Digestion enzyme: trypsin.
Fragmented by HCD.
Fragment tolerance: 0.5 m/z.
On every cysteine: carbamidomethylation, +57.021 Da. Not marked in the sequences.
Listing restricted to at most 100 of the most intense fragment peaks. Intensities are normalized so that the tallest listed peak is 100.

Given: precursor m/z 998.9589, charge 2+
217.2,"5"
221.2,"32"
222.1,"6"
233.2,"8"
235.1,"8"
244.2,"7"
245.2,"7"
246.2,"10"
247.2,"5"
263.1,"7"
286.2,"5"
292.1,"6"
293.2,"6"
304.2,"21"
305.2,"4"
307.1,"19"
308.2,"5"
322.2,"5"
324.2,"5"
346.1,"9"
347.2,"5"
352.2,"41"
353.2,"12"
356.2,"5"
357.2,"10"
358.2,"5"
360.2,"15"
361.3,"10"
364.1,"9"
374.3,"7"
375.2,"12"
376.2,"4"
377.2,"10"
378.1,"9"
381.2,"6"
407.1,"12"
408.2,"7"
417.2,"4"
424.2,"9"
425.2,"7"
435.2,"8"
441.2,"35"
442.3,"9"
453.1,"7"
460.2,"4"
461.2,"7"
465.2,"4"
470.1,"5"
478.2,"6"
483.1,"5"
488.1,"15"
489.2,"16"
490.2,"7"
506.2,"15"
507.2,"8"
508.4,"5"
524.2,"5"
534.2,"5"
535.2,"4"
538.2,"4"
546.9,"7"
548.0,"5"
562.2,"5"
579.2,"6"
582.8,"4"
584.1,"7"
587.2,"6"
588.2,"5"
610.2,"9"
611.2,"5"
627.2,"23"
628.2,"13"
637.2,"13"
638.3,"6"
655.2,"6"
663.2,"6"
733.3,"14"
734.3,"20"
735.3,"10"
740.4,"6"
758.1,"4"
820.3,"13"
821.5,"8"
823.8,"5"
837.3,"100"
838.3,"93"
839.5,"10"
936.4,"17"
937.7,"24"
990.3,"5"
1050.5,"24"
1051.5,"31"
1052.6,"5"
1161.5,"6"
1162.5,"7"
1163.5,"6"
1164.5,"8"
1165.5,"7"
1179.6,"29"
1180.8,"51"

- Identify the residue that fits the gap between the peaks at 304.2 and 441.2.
  Gap of 137.0 observed, consistent with residue mass 137.1 for histidine (H).

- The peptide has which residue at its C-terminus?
  Residue: arginine (R).

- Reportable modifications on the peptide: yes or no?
  No, nothing to report.

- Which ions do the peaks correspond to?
  - y2 +ER, 304.2
- y3 +H, 441.2
- y4 +W, 627.2
- y5 +L, 740.4
- y6 +P, 837.3
- y7 +V, 936.4
- y8 +N, 1050.5
- y9 +E, 1179.6
- b2 +GY, 221.2
- b3 +M, 352.2
- b4 +M, 483.1
- b5 +T, 584.1
- b6 +A, 655.2
- y3-NH3, 424.2
- y4-NH3, 610.2
- y6-NH3, 820.3
- y9-H2O, 1161.5
- y9-NH3, 1162.5
- b4-H2O, 465.2
- b6-H2O, 637.2
- a3, 324.2
- b3 13C, 353.2
- y3 13C, 442.3
- y4-NH3 13C, 611.2
- b6-H2O 13C, 638.3
- y6-NH3 13C, 821.5
- y9-NH3 13C, 1163.5

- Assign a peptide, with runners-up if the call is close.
  GYMMTAYENVPLWHER
Est. probability: 0.99